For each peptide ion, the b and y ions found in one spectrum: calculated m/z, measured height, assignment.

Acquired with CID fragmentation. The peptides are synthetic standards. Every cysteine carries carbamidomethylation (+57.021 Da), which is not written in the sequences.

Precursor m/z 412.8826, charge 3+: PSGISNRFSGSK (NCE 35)
146.087|0.001 [y3++]
147.113|0.011 [y1]
185.092|0.062 [b2]
234.145|0.004 [y2]
242.114|0.013 [b3]
291.166|0.009 [y3]
341.188|0.004 [y6++]
355.198|0.018 [b4]
356.690|0.010 [b7++]
378.198|0.015 [y4]
398.209|0.010 [y7++]
430.225|0.003 [b8++]
441.725|0.053 [y8++]
442.230|0.040 [b5]
473.741|0.009 [b9++]
498.267|0.039 [y9++]
502.251|0.008 [b10++]
525.267|0.016 [y5]
526.778|0.434 [y10++]
545.767|0.040 [b11++]
556.273|0.001 [b6]
570.294|1.000 [y11++]
681.368|0.001 [y6]
712.374|0.001 [b7]
795.411|0.002 [y7]
859.442|0.001 [b8]
882.443|0.007 [y8]
946.474|0.001 [b9]
995.527|0.001 [y9]
1003.496|0.002 [b10]

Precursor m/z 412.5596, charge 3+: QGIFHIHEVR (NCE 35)
175.119|0.071 [y1]
186.087|0.043 [b2]
202.119|0.010 [y3++]
270.648|0.305 [y4++]
274.187|0.344 [y2]
299.171|0.093 [b3]
327.190|0.562 [y5++]
395.720|0.775 [y6++]
403.230|1.000 [y3]
417.224|0.007 [b7++]
446.240|0.045 [b4]
469.254|0.513 [y7++]
481.746|0.052 [b8++]
525.796|0.269 [y8++]
531.280|0.081 [b9++]
540.289|0.276 [y4]
554.307|0.187 [y9++]
583.299|0.028 [b5]
653.373|0.050 [y5]
696.383|0.037 [b6]
833.442|0.003 [b7]
962.484|0.001 [b8]

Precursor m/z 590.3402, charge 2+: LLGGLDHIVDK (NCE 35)
227.175|0.086 [b2]
262.140|0.079 [y2]
284.197|0.022 [b3]
306.179|0.003 [y5++]
341.218|0.041 [b4]
361.208|0.090 [y3]
363.693|0.005 [y6++]
410.240|0.007 [b8++]
420.235|0.014 [y7++]
448.745|0.054 [y8++]
454.302|0.022 [b5]
474.292|0.058 [y4]
477.256|1.000 [y9++]
517.287|0.015 [b10++]
533.798|0.512 [y10++]
569.329|0.051 [b6]
611.351|0.120 [y5]
706.388|0.056 [b7]
726.378|0.193 [y6]
819.472|0.097 [b8]
839.462|0.053 [y7]
896.484|0.071 [y8]
918.541|0.133 [b9]
953.505|0.808 [y9]
1033.568|0.101 [b10]
1066.589|0.026 [y10]

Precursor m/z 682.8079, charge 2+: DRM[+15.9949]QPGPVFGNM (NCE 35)
264.101|0.070 [y2]
272.135|0.021 [b2]
321.123|0.113 [y3]
351.155|0.016 [b6++]
419.171|0.054 [b3]
449.216|0.024 [b8++]
468.191|0.455 [y4]
522.750|0.200 [b9++]
547.229|0.904 [b4]
551.261|0.098 [b10++]
608.282|0.579 [b11++]
625.294|0.372 [y11++]
644.282|0.086 [b5]
664.312|0.426 [y6]
701.304|0.236 [b6]
721.334|0.066 [y7]
798.356|0.044 [b7]
818.387|0.895 [y8]
897.425|1.000 [b8]
946.445|0.070 [y9]
1044.493|0.472 [b9]
1093.480|0.054 [y10]
1101.515|0.111 [b10]
1215.557|0.022 [b11]
1249.582|0.001 [y11]

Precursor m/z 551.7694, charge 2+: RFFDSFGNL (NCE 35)
246.145|0.105 [y2]
303.166|0.145 [y3]
304.177|0.073 [b2]
327.156|0.002 [b5++]
400.690|0.067 [b6++]
429.201|0.211 [b7++]
450.235|0.163 [y4]
451.245|0.198 [b3]
486.222|1.000 [b8++]
537.267|0.104 [y5]
566.272|0.193 [b4]
652.294|0.079 [y6]
653.304|0.286 [b5]
799.362|0.042 [y7]
800.373|0.629 [b6]
857.394|0.309 [b7]
946.430|0.003 [y8]
971.437|0.496 [b8]

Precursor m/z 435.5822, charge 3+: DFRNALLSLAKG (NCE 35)
138.089|0.001 [y3++]
194.631|0.002 [y4++]
204.134|0.018 [y2]
238.147|0.087 [y5++]
263.103|0.008 [b2]
267.127|0.001 [b4++]
275.171|0.203 [y3]
294.689|0.253 [y6++]
302.646|0.105 [b5++]
351.231|0.066 [y7++]
359.188|0.689 [b6++]
388.255|0.197 [y4]
415.730|1.000 [b7++]
419.204|0.016 [b3]
459.246|0.208 [b8++]
475.287|0.841 [y5]
515.788|0.219 [b9++]
521.822|0.031 [y10++]
533.247|0.014 [b4]
551.306|0.039 [b10++]
588.372|0.544 [y6]
604.284|0.153 [b5]
615.354|0.091 [b11++]
701.456|0.016 [y7]
717.368|0.257 [b6]
772.493|0.002 [y8]
830.452|0.044 [b7]
917.484|0.007 [b8]
1030.568|0.001 [b9]
1042.637|0.001 [y10]
1101.605|0.004 [b10]

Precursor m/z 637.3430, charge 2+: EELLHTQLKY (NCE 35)
182.081|0.013 [y1]
259.092|0.136 [b2]
310.176|0.250 [y2]
362.187|0.002 [b6++]
372.177|0.151 [b3]
395.216|0.063 [y6++]
423.260|0.115 [y3]
426.217|0.013 [b7++]
451.758|0.094 [y7++]
482.759|0.024 [b8++]
485.261|0.044 [b4]
508.300|0.333 [y8++]
546.806|0.411 [b9++]
551.319|0.102 [y4]
572.822|0.162 [y9++]
622.320|0.226 [b5]
652.366|0.324 [y5]
723.367|0.108 [b6]
789.425|0.646 [y6]
851.426|0.205 [b7]
902.509|0.312 [y7]
964.510|1.000 [b8]
1015.594|0.149 [y8]
1092.605|0.062 [b9]
1144.636|0.001 [y9]